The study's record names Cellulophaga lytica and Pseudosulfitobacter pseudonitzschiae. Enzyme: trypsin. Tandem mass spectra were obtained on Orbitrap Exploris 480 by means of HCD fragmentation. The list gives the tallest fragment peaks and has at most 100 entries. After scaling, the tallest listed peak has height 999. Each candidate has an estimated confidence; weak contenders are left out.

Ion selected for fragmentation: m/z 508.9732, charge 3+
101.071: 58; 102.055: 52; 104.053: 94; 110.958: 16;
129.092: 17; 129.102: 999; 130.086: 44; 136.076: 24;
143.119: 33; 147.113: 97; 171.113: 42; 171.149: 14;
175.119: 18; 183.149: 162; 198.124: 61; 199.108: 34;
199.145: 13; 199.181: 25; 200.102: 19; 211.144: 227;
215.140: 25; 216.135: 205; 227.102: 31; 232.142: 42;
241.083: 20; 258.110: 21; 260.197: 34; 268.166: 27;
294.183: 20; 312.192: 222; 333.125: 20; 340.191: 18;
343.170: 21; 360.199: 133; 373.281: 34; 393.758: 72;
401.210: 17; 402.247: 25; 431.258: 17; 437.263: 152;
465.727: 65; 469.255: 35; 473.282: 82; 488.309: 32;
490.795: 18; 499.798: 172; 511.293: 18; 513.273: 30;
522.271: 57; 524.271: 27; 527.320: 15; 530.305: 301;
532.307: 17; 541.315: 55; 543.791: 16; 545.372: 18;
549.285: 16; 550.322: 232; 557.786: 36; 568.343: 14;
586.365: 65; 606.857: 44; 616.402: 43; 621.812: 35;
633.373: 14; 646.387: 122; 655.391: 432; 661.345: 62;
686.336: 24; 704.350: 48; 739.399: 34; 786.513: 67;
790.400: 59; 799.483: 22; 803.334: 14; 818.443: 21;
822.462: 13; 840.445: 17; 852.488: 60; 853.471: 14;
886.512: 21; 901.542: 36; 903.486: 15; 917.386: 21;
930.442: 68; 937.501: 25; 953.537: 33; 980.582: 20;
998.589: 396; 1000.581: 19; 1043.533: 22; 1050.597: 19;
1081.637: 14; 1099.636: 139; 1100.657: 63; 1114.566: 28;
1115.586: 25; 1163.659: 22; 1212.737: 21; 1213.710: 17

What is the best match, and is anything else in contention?
SKPLTPDGLKDILK (0.99)

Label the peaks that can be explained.
* 129.10 = y1-H2O
* 130.09 = y1-NH3
* 147.11 = y1
* 198.12 = b2-H2O
* 199.11 = b2-NH3
* 216.14 = b2
* 260.20 = y2
* 294.18 = internal PLT-H2O
* 312.19 = internal PLT
* 373.28 = y3
* 393.76 = y7²⁺
* 437.26 = y12³⁺
* 488.31 = y4
* 490.80 = y9-H2O²⁺
* 499.80 = y9²⁺
* 524.27 = internal PLTPD
* 527.32 = b5
* 541.32 = y10-H2O²⁺
* 550.32 = y10²⁺
* 616.40 = y5
* 646.39 = y12-H2O²⁺
* 655.39 = y12²⁺
* 739.40 = b7
* 786.51 = y7
* 901.54 = y8
* 980.58 = y9-H2O
* 998.59 = y9
* 1099.64 = y10
Likely co-fragmented peptide: KHFQYPEIAQEMGIQGR (4+), giving y1 175.12, y2 232.14, y3 360.20, y4 473.28, y5 530.31, y6 661.35, b5 704.35, b7 930.44, b8 1043.53, b9 1114.57